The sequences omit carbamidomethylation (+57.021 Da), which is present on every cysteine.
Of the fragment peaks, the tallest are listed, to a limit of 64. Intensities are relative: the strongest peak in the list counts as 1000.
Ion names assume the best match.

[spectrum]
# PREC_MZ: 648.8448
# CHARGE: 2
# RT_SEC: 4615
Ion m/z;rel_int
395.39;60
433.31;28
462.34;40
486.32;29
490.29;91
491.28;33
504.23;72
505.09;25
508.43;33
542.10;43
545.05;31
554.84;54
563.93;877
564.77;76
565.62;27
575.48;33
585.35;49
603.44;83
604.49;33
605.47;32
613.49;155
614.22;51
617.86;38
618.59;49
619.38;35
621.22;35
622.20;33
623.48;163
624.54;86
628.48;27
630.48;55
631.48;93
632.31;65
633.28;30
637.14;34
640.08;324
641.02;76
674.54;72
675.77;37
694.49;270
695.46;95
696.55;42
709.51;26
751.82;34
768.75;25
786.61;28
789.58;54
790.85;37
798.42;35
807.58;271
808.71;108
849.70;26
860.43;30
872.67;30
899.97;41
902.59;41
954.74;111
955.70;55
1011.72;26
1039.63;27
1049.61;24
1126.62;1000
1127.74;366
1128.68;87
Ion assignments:
| m/z | ion |
|---|---|
| 395.39 | y3+ |
| 462.34 | a5+ |
| 490.29 | b5+ |
| 491.28 | b5+ M+1 |
| 508.43 | y4+ |
| 563.93 | y10++ |
| 585.35 | b6-H2O+ |
| 603.44 | b6+ |
| 604.49 | b6+ M+1 |
| 613.49 | y11++ |
| 623.48 | y5+ |
| 624.54 | y5+ M+1 |
| 640.08 | precursor-H2O++ |
| 674.54 | b7+ |
| 694.49 | y6+ |
| 695.46 | y6+ M+1 |
| 807.58 | y7+ |
| 808.71 | y7+ M+1 |
| 902.59 | b9+ |
| 954.74 | y8+ |
| 955.70 | y8+ M+1 |
| 1011.72 | y9+ |
| 1049.61 | b10+ |
| 1126.62 | y10+ |
| 1127.74 | y10+ M+1 |
Peptide: AVN[+0.9840]GFLADLFTK (0.98)
Modified residues: deamidation on N3
Monoisotopic mass: 1295.6762 Da
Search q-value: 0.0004
Taxon: Mus musculus
Neutral mass: 1295.675 Da
Order not shown by the fragments: T11-K12

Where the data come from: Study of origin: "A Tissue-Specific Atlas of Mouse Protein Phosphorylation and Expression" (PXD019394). The sample is from Mus musculus. Experimental condition: run type: fraction series; material: brain; extract: whole proteome, in-gel tryptic digest; fraction: 3. Digestion protease: trypsin. Acquisition details: instrument LTQ Orbitrap, fragmentation CID. Expect fragment mass errors of up to 0.5 m/z.